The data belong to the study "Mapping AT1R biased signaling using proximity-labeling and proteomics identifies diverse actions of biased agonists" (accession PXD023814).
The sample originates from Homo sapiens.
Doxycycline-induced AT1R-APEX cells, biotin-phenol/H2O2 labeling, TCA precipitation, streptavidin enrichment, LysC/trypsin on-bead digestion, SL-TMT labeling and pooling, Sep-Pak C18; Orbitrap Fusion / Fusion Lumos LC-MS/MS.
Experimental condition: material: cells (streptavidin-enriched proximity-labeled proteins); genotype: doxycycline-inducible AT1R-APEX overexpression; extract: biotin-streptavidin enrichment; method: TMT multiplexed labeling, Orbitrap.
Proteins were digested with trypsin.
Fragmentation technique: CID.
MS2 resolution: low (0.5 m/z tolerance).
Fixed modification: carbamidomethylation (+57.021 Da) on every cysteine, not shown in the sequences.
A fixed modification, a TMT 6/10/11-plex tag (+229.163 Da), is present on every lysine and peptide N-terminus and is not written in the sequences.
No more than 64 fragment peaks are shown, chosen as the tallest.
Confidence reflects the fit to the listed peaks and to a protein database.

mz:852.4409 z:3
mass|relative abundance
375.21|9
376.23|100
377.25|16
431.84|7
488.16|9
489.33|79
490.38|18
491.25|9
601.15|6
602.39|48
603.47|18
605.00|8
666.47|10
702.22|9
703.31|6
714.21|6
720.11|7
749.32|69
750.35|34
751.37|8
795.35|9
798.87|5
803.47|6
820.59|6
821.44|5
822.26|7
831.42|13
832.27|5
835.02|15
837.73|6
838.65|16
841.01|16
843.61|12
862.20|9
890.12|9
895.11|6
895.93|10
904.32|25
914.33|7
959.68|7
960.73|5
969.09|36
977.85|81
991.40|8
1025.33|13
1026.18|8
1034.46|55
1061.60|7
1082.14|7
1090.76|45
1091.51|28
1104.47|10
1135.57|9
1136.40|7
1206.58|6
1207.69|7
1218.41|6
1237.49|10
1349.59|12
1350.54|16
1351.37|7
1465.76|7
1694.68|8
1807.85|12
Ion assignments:
m/z 375.21: y4(2+)
m/z 376.23: y1
m/z 377.25: y1 isotope
m/z 489.33: y2
m/z 490.38: y2 isotope
m/z 602.39: y3
m/z 603.47: y3 isotope
m/z 749.32: y4
m/z 750.35: y4 isotope
m/z 795.35: y12-H2O(2+)
m/z 895.11: b14-H2O(2+)
m/z 904.32: b14(2+)
m/z 959.68: y6-H2O
m/z 960.73: y6-H2O isotope
m/z 977.85: b15(2+)
m/z 1034.46: b16(2+)
m/z 1090.76: b17(2+)
m/z 1350.54: b10
m/z 1351.37: b10 isotope
Top hit: Q[Deamidated]MVDMLVESSNNVEM[Oxidation]ILK [40%]
Precursor neutral mass: 2554.301 Da